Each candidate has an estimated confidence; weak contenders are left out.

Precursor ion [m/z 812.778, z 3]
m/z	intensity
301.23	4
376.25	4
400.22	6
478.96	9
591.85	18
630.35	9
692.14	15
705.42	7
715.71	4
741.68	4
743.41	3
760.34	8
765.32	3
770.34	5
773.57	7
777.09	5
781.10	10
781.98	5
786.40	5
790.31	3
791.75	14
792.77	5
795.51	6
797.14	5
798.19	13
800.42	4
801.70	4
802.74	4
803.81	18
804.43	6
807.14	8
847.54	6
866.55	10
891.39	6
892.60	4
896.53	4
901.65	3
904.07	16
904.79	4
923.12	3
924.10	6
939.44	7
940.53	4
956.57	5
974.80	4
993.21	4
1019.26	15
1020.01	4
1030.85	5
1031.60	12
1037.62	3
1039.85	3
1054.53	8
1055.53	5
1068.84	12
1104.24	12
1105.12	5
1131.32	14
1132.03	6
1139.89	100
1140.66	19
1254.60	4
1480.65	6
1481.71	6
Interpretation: unknown
Precursor neutral mass: 2435.312 Da

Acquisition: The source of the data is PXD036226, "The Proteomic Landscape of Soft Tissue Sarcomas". Sample origin: Homo sapiens. Proteomic profiling of formalin-fixed paraffin-embedded tumour specimens from 321 soft tissue sarcoma patients across 11 histological subtypes, to find molecular subgroups and prognostic signatures. Samples were multiplexed with TMT 11-plex alongside a pooled reference channel and fractionated, so each run holds a mix of patients. The sample: material: formalin-fixed paraffin-embedded tumour tissue; clinical group: soft tissue sarcoma; mixed: 10 sarcoma patient samples plus pooled reference; fraction: high-pH fraction 04. The protease here was trypsin. The instrument in this experiment was Orbitrap Fusion Lumos; ions were fragmented by CID. MS2 resolution: low (0.5 m/z tolerance).